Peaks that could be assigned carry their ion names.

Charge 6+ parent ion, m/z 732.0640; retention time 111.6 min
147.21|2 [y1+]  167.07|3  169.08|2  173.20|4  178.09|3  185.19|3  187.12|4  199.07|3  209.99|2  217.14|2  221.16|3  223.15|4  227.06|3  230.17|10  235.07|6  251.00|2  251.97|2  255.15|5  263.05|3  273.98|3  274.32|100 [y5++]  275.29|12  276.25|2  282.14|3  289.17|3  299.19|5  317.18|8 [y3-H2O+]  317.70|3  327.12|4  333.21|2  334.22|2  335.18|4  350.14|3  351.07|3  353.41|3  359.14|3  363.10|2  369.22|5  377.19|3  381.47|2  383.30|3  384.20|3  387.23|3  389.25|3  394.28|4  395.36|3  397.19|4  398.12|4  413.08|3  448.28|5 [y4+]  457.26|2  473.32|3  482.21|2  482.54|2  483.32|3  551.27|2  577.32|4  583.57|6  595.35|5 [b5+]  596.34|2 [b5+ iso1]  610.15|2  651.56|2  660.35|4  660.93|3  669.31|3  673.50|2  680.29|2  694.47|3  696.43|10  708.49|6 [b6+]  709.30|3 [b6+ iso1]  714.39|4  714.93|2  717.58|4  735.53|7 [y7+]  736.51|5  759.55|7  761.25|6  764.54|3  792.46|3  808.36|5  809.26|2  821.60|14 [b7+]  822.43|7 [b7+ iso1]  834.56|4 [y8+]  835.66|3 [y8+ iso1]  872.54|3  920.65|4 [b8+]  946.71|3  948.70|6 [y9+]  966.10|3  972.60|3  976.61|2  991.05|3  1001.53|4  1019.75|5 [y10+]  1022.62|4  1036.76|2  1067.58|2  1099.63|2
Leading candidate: LLSH[+57.0215]SLLVTLAC[+57.0215]HLPNDFTPAVHASLDKFLANVSTVLTSK
Est. probability: 0.20
Could also be: [+57.0215]-LLSHSLLVTLAC[+57.0215]HLPNDFTPAVHASLDKFLANVSTVLTSK, probability 0.20
Neutral mass: 4386.340 Da

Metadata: Digested with trypsin. MS/MS fragmentation: HCD. Expect fragment mass errors of up to 0.5 m/z.